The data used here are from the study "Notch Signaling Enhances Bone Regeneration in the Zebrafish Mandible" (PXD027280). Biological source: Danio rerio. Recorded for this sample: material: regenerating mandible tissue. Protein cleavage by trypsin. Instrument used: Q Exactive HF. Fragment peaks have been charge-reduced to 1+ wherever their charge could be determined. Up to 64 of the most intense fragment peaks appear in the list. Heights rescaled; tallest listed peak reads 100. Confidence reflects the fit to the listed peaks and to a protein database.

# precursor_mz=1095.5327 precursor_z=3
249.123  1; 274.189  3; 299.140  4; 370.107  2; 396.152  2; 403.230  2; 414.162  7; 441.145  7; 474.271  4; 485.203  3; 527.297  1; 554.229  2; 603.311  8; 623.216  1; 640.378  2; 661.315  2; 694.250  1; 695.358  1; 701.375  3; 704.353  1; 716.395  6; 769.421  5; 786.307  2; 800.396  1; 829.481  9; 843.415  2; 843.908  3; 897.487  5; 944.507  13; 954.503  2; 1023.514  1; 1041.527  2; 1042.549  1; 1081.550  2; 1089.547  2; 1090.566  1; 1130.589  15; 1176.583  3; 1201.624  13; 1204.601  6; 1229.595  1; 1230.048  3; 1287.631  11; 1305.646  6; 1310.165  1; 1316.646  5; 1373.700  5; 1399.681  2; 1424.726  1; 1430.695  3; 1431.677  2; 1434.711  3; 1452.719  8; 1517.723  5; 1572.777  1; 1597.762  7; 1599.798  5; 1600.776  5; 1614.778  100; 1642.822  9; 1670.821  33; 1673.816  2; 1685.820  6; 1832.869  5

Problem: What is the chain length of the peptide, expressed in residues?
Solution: Peptide length = 29 residues.

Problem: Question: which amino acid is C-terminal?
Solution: R, arginine.

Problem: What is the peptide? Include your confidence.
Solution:
* LRQEIEGAGSYTFFAPSNDAWDLLEAEVR: 0.99

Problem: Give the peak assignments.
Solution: 249.123 -> int. TF, 274.189 -> y2, 403.230 -> y3, 414.162 -> int. PSND, 474.271 -> y4, 485.203 -> int. PSNDA, 527.297 -> b4, 603.311 -> y5, 640.378 -> b5, 716.395 -> y6, 769.421 -> b6, 800.396 -> b14^2, 829.481 -> y7, 843.415 -> y15^2, 897.487 -> b8, 944.507 -> y8, 954.503 -> b9, 1023.514 -> b10-18, 1041.527 -> b10, 1130.589 -> y9, 1201.624 -> y10, 1204.601 -> b11, 1287.631 -> b12-18, 1305.646 -> b12, 1316.646 -> y11, 1424.726 -> a13, 1430.695 -> y12, 1434.711 -> b13-18, 1452.719 -> b13, 1517.723 -> y13, 1597.762 -> y14-17, 1599.798 -> b14, 1614.778 -> y14, 1642.822 -> a15, 1670.821 -> b15, 1685.820 -> y15, 1832.869 -> y16